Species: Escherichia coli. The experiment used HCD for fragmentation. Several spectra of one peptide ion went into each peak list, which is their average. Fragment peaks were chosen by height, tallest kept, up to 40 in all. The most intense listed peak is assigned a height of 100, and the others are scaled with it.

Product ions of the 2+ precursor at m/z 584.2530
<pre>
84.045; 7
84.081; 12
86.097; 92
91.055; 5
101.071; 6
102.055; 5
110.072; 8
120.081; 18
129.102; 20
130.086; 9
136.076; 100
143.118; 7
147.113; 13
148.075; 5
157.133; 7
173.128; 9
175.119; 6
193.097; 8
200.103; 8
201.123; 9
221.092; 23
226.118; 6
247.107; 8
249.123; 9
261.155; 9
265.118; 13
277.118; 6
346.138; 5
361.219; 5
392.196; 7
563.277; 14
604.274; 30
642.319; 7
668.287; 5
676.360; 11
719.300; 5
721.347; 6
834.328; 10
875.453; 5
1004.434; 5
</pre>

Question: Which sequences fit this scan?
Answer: YGIDN(deam)PDMNK, 0.99

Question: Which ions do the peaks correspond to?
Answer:
imm(Y) 136.076
imm(L/I) 86.097
y5 604.274
b2 221.092
y1-H2O 129.102
y1 147.113
imm(K-NH3) 84.081
y7 834.328
y2 261.155
y1-NH3 130.086
a2 193.097
y3 392.196
y6 719.300
y9 1004.434